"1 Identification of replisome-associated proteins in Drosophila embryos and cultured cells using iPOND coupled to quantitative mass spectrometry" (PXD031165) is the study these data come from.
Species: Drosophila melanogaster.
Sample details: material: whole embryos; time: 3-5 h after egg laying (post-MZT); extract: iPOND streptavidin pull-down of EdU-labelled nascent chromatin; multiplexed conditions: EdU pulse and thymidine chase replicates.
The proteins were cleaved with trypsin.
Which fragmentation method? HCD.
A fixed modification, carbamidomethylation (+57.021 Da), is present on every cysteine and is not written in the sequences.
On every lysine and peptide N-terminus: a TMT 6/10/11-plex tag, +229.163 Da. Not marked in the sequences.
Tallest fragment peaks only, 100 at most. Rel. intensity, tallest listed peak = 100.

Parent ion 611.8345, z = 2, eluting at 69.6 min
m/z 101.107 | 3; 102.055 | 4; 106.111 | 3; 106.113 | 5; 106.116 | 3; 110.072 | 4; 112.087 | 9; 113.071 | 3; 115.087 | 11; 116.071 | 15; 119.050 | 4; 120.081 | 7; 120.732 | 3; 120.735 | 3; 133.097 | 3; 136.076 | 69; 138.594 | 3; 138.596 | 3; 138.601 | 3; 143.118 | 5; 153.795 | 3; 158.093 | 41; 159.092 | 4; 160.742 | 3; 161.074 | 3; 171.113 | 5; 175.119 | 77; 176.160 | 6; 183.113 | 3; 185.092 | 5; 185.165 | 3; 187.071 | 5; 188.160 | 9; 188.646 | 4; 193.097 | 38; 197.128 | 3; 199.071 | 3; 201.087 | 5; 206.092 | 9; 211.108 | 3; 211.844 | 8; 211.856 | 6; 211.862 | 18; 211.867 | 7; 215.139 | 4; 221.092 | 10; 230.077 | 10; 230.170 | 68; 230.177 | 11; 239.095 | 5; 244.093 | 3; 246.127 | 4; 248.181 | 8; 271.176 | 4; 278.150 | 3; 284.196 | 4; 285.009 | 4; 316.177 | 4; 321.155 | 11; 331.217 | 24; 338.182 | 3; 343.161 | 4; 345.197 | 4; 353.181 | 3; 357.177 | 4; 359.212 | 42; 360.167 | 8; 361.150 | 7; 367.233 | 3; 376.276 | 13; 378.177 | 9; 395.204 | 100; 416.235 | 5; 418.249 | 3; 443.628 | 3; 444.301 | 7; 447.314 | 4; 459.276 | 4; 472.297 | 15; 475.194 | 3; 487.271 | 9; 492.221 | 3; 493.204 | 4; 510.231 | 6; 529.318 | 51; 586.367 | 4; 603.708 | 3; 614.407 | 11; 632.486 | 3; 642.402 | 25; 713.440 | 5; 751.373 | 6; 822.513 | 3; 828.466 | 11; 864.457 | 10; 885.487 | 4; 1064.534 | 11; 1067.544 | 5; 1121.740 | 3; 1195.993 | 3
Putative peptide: ELGLADGYR - 99%
Precursor mass error: -1.0 ppm | Intensity explained: 67% | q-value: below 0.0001 | Protein: Histidine triad nucleotide binding protein 1, isoform A (HINT1, Q8STA5) | Position in protein: 111-119 | Organism: Drosophila melanogaster | Observed mass: 1221.654 Da | Order not shown by the fragments: none
Labelled peaks: {"y1": 175.119, "y2": 338.182, "y3": 395.204, "y4": 510.231, "y7": 751.373, "y8": 864.457, "b1": 359.212, "b2": 472.297, "b3": 529.318, "b4": 642.402, "b5": 713.440, "b6": 828.466, "b7": 885.487, "y1-NH3": 158.093, "y2-NH3": 321.155, "y3-NH3": 378.177, "y4-H2O": 492.221, "y4-NH3": 493.204, "a1": 331.217, "a2": 444.301, "a4": 614.407, "internal LG-CO": 143.118, "internal LG": 171.113, "internal AD": 187.071, "internal GY-CO": 193.097, "internal GY": 221.092, "internal ADG": 244.093, "internal LGL": 284.196, "internal GLAD": 357.177, "imm. E": 102.055, "imm. R-NH3": 112.087, "imm. Y": 136.076, "intact tag": 230.170}